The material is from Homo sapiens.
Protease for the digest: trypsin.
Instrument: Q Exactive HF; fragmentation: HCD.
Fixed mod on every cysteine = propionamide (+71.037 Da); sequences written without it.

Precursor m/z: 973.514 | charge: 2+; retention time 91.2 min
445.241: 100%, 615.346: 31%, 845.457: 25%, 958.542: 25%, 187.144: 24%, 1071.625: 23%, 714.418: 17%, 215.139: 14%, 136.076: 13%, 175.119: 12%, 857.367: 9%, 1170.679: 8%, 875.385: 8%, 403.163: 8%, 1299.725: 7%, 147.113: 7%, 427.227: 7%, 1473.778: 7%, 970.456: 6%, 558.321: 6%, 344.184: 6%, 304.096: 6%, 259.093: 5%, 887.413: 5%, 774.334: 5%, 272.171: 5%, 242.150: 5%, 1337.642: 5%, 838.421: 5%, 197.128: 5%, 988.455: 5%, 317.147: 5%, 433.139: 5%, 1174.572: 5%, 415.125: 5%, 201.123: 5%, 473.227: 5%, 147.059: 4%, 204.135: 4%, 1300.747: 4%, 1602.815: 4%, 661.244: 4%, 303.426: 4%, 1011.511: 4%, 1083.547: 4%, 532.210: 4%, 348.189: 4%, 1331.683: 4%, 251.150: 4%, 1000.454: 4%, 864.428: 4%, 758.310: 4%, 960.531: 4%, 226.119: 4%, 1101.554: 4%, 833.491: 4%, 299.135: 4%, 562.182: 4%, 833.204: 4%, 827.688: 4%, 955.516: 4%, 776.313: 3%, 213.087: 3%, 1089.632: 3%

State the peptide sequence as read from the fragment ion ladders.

The neutral mass is 1945.013 Da for the 2+ precursor at m/z 973.514.

Here is the y series, read from the C-terminus and starting from water plus a proton (19.018):
y1 147.113: +128.095 = K
y2 204.135: +57.022 = G
y4 348.189: +144.054 = a mass that would fit G + S
y5 445.241: +97.052 = P
y6 558.321: +113.080 = L/I
y7 615.346: +57.025 = G
y8 714.418: +99.072 = V
y9 845.457: +131.039 = M
y10 958.542: +113.085 = L/I
y11 1071.625: +113.083 = L/I
y12 1170.679: +99.054 = V
y13 1299.725: +129.046 = E
y14 1473.778: +174.053 = C(+71.04)
y15 1602.815: +129.037 = E
From the final y ion to the full peptide (MH+): 343.21 = an unresolved gap

b ladder, starting at 1.007 for a proton, read from the N-terminus:
b2 215.139: +214.132 = a mass that would fit L/I + T
b3 344.184: +129.045 = E
b4 473.227: +129.043 = E
b6 776.313: +303.086 = a mass that would fit C(+71.04) + E
b7 875.385: +99.072 = V
b8 988.455: +113.070 = L/I
b9 1101.554: +113.099 = L/I

From these steps alone: <gap 214.132>EECEVLLMVGLP<gap 144.054>GK. L stands for leucine or isoleucine, which have the same mass.

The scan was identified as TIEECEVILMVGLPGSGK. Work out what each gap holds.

The gap of 214.132 is TI, calculated 214.132.
The gap of 144.054 is GS, calculated 144.053.
The whole peptide comes to 1944.990 Da, against 1945.013 measured.

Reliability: 0.90
Marked peaks: 147.113 y1 | 187.144 a2 | 197.128 b2-H2O | 204.135 y2 | 215.139 b2 | 259.093 EE internal | 299.135 PGSG internal | 304.096 EC internal | 344.184 b3 | 348.189 y4 | 403.163 CEV internal | 415.125 EEC-H2O internal | 427.227 y5-H2O | 433.139 EEC internal | 445.241 y5 | 473.227 b4 | 532.210 ECEV internal | 558.321 y6 | 562.182 EECE internal | 615.346 y7 | 714.418 y8 | 758.310 b6-H2O | 776.313 b6 | 845.457 y9 | 857.367 b7-H2O | 875.385 b7 | 958.542 y10 | 970.456 b8-H2O | 988.455 b8 | 1071.625 y11 | 1083.547 b9-H2O | 1101.554 b9 | 1170.679 y12 | 1299.725 y13 | 1331.683 b11 | 1473.778 y14 | 1602.815 y15